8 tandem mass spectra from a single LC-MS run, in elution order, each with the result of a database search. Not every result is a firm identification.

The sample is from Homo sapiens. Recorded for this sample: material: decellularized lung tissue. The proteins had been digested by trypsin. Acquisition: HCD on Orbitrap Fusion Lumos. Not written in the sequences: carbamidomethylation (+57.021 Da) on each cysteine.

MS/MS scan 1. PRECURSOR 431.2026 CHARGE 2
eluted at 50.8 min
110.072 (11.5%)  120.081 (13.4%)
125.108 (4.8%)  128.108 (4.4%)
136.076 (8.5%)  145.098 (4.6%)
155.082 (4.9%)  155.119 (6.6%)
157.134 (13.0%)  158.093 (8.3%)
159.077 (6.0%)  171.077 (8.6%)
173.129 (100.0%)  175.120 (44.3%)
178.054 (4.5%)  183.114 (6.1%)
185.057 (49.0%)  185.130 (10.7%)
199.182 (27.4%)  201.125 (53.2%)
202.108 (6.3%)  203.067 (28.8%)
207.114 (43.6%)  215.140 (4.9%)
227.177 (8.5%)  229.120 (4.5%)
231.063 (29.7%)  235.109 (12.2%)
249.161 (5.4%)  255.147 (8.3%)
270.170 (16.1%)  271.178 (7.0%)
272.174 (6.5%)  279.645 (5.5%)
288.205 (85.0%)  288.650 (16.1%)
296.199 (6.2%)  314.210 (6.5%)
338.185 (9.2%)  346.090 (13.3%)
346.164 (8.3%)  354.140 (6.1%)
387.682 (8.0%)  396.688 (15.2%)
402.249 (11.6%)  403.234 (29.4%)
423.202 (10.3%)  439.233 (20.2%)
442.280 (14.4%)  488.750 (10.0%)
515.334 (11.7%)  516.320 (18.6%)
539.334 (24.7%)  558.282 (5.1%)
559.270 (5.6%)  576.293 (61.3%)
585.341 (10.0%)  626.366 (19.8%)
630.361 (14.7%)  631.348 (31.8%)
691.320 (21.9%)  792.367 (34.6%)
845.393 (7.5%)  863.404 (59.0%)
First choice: DDDLN[Deamidated]LR, 0.99
Mods: deamidation on N5
Calculated monoisotopic mass: 860.3876 Da
Observed mass: 860.391 Da
Peak identities:
175.120 → y1
288.205 → y2
403.234 → y3
516.320 → y4
631.348 → y5
231.063 → b2
346.090 → b3
158.093 → y1-NH3
271.178 → y2-NH3
203.067 → a2

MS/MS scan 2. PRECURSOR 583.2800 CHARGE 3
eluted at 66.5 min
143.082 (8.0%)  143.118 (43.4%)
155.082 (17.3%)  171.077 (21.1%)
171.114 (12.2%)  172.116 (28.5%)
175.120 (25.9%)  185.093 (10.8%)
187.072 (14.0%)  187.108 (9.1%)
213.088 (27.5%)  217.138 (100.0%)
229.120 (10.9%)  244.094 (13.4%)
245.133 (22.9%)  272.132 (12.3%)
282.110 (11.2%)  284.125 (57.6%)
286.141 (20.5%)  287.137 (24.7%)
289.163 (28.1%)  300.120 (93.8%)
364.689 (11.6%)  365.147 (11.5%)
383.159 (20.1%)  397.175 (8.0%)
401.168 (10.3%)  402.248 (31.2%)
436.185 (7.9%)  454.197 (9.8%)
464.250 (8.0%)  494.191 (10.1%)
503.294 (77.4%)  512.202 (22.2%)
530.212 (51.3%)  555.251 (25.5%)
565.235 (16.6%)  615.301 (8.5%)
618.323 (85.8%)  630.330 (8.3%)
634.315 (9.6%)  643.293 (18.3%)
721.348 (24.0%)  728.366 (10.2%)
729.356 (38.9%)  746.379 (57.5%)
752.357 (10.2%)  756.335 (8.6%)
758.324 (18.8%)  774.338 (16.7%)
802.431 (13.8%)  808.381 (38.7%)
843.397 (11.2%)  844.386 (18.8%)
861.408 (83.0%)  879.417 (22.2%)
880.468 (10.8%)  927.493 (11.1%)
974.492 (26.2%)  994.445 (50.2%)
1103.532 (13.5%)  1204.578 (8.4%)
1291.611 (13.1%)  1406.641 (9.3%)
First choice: MLPDSTEIDQDTINR, 0.99
Mods: none
Calculated monoisotopic mass: 1746.8094 Da
Observed mass: 1746.818 Da
Specificity: one end was not made by the enzyme
Peak identities:
175.120 → y1
289.163 → y2
402.248 → y3
503.294 → y4
618.323 → y5
746.379 → y6
861.408 → y7
974.492 → y8
1103.532 → y9
1204.578 → y10
1291.611 → y11
1406.641 → y12
752.357 → y13(2+)
245.133 → b2
774.338 → b7
272.132 → y2-NH3
728.366 → y6-H2O
729.356 → y6-NH3
364.689 → y6-H2O(2+)
843.397 → y7-H2O
844.386 → y7-NH3
217.138 → a2
185.093 → PD-CO internal
213.088 → PD internal
229.120 → ID internal
244.094 → DQ internal
282.110 → PDS-H2O internal
300.120 → PDS internal
401.168 → PDST internal
530.212 → PDSTE internal
643.293 → PDSTEI internal

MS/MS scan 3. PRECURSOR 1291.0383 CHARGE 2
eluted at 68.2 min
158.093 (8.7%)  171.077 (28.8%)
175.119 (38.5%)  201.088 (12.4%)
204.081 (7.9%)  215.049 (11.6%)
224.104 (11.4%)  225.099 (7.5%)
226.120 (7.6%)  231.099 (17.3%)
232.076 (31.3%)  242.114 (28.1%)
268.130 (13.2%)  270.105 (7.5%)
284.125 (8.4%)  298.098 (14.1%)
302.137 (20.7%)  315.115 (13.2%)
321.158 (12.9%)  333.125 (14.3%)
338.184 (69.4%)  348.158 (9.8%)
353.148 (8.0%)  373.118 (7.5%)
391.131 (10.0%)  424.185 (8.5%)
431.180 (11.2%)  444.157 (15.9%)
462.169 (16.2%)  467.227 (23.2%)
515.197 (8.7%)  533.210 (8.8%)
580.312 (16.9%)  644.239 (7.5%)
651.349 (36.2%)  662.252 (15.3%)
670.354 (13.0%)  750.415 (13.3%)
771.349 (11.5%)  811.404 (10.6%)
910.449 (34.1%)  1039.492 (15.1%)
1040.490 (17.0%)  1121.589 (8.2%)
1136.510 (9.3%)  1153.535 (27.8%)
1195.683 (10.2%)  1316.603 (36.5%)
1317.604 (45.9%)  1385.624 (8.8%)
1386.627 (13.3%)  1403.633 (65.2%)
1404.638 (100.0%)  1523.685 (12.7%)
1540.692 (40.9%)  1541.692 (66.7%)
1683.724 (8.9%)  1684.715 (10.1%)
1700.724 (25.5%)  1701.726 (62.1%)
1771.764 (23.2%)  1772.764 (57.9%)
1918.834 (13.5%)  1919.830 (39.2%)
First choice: ACTEAEFACHSYNECVALEYR via the M+1 peak, 0.99
Mods: only the fixed ones
Calculated monoisotopic mass: 2579.0515 Da
Observed mass: 2580.062 Da (M+1 peak)
Peak identities:
175.119 → y1
338.184 → y2
467.227 → y3
580.312 → y4
651.349 → y5
750.415 → y6
910.449 → y7
1039.492 → y8
1153.535 → y9
1316.603 → y10
1403.633 → y11
1540.692 → y12
1700.724 → y13
1771.764 → y14
1918.834 → y15
232.076 → b2
333.125 → b3
462.169 → b4
533.210 → b5
662.252 → b6
158.093 → y1-NH3
321.158 → y2-NH3
1136.510 → y9-NH3
1385.624 → y11-H2O
315.115 → b3-H2O
444.157 → b4-H2O
515.197 → b5-H2O
644.239 → b6-H2O
204.081 → a2
201.088 → EA internal
225.099 → HS internal
231.099 → TE internal
270.105 → CH-CO internal
284.125 → TEA-H2O internal
298.098 → CH internal
302.137 → TEA internal
348.158 → AEF internal
373.118 → CTE-H2O internal
391.131 → CTE internal
431.180 → TEAE internal
1040.490 → y8 M+1
1317.604 → y10 M+1
1386.627 → y11-H2O M+1
1404.638 → y11 M+1
1541.692 → y12 M+1
1701.726 → y13 M+1
1772.764 → y14 M+1
1919.830 → y15 M+1

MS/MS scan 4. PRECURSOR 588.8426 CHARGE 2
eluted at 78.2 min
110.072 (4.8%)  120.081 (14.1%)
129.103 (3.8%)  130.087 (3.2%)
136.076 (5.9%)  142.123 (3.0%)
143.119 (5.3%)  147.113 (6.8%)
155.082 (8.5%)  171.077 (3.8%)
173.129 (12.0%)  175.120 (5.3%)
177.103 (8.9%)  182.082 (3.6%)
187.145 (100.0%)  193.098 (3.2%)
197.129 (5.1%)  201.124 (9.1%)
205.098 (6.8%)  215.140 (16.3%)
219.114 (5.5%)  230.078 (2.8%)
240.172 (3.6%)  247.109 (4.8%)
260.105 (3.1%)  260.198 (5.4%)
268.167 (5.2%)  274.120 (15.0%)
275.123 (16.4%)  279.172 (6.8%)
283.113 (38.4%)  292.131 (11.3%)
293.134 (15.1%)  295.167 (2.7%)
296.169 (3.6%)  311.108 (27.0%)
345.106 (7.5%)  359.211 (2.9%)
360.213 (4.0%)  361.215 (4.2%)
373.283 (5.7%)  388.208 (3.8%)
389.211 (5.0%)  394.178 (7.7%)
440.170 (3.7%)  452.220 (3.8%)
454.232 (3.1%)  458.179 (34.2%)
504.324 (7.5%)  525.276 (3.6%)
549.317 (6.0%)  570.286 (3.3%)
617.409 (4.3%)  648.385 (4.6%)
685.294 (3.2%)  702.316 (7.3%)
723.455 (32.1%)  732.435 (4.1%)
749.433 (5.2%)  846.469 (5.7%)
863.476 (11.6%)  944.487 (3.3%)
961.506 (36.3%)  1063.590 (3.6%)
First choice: ITVNTVINFR, 0.95
Mods: none
Calculated monoisotopic mass: 1175.6663 Da
Observed mass: 1175.671 Da
Specificity: one end was not made by the enzyme
Peak identities:
175.120 → y1
549.317 → y4
648.385 → y5
749.433 → y6
863.476 → y7
1063.590 → y9
215.140 → b2
197.129 → b2-H2O
187.145 → a2
120.081 → immonium F

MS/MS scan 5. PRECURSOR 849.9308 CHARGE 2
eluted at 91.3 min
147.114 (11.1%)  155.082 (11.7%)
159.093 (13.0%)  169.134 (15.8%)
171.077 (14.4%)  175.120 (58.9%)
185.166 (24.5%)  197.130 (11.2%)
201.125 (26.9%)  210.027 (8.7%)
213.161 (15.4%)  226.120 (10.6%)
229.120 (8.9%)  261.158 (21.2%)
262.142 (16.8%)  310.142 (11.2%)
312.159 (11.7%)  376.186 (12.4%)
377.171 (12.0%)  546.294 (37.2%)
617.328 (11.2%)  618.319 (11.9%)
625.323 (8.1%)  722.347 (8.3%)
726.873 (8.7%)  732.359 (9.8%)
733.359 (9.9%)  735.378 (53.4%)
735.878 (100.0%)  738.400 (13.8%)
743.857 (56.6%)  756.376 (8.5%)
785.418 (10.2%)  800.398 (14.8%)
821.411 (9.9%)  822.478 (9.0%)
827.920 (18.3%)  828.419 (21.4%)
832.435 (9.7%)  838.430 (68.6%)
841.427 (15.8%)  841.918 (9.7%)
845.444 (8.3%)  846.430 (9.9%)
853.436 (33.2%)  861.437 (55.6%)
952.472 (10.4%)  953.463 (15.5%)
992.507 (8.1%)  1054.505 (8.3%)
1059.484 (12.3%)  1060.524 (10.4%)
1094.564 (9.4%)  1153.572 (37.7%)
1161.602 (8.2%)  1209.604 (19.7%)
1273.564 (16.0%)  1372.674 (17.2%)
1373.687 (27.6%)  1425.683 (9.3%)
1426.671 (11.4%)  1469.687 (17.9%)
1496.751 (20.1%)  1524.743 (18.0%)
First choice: DLPPDTTLLDLQN[Deamidated]N[Deamidated]K, 0.35; alternatively DLPPDTTLLDLQ[Deamidated]N[Deamidated]NK, 0.20; alternatively DLPPDTTLLDLQ[Deamidated]NN[Deamidated]K, 0.20
Observed mass: 1697.847 Da
Peak identities, assuming the first:
147.114 → y1
262.142 → y2
377.171 → y3
618.319 → y5
846.430 → y7
1161.602 → y10
1373.687 → y12
735.878 → y13(2+)
229.120 → b2
853.436 → b8
828.419 → y7-H2O
726.873 → y13-H2O(2+)
722.347 → b7-H2O
201.125 → a2
841.427 → parent-NH3(2+)
310.142 → PPD internal
625.323 → PPDTTL internal

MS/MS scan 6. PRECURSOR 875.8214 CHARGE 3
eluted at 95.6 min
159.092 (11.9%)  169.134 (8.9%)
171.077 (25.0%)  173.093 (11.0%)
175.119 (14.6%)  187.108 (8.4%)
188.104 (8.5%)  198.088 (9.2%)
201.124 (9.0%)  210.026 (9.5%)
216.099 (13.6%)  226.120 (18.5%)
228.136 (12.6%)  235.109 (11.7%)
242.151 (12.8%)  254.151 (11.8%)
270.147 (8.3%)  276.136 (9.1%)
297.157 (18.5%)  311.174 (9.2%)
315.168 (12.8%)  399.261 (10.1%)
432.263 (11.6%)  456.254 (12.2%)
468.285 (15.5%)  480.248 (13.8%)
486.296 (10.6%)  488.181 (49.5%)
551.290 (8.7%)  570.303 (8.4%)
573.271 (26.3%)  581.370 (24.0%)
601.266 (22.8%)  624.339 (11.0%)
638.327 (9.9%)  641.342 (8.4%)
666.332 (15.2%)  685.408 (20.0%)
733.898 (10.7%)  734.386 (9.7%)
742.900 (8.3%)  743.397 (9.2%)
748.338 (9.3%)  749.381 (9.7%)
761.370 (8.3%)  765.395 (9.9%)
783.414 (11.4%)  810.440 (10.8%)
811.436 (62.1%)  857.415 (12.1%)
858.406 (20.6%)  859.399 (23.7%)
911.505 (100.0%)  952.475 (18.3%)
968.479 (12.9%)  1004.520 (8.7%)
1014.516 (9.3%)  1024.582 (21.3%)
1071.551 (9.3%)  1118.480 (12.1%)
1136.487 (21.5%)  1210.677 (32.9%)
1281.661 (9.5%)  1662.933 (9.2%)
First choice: QSVVNLSVHGPPTVSVLPEGPVWVK, 0.90
Mods: none
Calculated monoisotopic mass: 2624.4326 Da
Observed mass: 2624.442 Da
Specificity: one end was not made by the enzyme
Peak identities:
432.263 → y3
685.408 → y6
911.505 → y8
456.254 → y8(2+)
1024.582 → y9
1210.677 → y11
216.099 → b2
315.168 → b3
198.088 → b2-H2O
297.157 → b3-H2O
624.339 → b6-NH3
810.440 → b8-NH3
1004.520 → b10-NH3
551.290 → b11-NH3(2+)
742.900 → b15-H2O(2+)
743.397 → b15-NH3(2+)
188.104 → a2
254.151 → GPV internal
399.261 → VSVL internal
480.248 → PEGPV internal
666.332 → PEGPVW internal
159.092 → immonium W

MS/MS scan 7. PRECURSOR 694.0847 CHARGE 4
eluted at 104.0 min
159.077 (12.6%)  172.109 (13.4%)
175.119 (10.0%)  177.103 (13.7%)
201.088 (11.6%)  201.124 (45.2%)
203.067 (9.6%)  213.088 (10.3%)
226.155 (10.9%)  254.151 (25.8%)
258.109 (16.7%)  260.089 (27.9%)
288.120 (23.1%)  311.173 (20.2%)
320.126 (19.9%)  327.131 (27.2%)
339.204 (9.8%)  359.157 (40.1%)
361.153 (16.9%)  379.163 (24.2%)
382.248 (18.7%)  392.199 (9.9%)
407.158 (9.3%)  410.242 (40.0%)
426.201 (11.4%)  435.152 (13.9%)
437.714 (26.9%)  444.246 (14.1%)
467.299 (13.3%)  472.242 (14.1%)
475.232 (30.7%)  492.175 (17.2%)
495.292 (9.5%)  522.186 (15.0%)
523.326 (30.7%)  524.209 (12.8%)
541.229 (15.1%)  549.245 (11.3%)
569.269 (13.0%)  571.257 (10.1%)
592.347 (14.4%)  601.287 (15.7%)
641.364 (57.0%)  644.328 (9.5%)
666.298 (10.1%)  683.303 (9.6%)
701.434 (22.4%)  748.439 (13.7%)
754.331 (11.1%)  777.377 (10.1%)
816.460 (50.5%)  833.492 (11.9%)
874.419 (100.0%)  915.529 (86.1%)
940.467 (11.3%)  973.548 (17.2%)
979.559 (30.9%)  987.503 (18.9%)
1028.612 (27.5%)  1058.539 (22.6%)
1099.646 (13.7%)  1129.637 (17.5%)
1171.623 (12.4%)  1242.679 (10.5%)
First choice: NISDGFDGIPDN[Deamidated]VDAALALPAHSYSGR, 0.40; alternatively N[Deamidated]ISDGFDGIPDNVDAALALPAHSYSGR, 0.40
Observed mass: 2772.310 Da
Peak identities, assuming the first:
175.119 → y1
569.269 → y5
874.419 → y8
437.714 → y8(2+)
987.503 → y9
1058.539 → y10
1171.623 → y11

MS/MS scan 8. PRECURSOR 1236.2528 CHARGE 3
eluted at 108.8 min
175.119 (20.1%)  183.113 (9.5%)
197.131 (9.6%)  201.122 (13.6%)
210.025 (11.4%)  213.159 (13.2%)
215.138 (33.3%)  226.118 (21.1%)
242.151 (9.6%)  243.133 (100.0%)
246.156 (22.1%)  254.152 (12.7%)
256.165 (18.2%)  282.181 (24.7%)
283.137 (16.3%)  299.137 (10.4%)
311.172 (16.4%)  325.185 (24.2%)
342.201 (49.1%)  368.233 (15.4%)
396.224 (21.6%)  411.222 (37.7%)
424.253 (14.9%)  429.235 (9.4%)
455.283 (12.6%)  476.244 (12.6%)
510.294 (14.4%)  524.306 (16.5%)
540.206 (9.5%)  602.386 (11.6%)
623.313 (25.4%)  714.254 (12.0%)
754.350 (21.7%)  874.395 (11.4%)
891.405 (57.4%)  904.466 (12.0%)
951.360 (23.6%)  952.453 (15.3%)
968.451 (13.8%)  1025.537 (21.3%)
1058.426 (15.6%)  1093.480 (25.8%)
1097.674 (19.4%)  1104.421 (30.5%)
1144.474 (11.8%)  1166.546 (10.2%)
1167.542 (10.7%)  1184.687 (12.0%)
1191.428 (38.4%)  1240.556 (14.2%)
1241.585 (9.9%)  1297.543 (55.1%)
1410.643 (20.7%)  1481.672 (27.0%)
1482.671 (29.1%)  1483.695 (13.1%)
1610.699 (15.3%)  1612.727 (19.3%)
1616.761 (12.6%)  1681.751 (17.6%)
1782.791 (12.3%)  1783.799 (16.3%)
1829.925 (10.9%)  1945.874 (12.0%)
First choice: LEVISVLQNDQAM[Oxidation]GGSTYTAEALGFSDHMFTEAR via the M+2 peak, 0.98
Mods: oxidation on M13
Calculated monoisotopic mass: 3703.7134 Da
Observed mass: 3705.737 Da (M+2 peak)
Peak identities:
175.119 → y1
246.156 → y2
476.244 → y4
623.313 → y5
754.350 → y6
891.405 → y7
1093.480 → y9
1240.556 → y10
1297.543 → y11
1410.643 → y12
1481.672 → y13
1610.699 → y14
1681.751 → y15
1782.791 → y16
1945.874 → y17
243.133 → b2
342.201 → b3
455.283 → b4
874.395 → y7-NH3
524.306 → b5-H2O
215.138 → a2
183.113 → IS-H2O internal
201.122 → IS internal
213.159 → VI internal
242.151 → LQ internal
429.235 → EVIS internal
1482.671 → y13 M+1
1783.799 → y16 M+1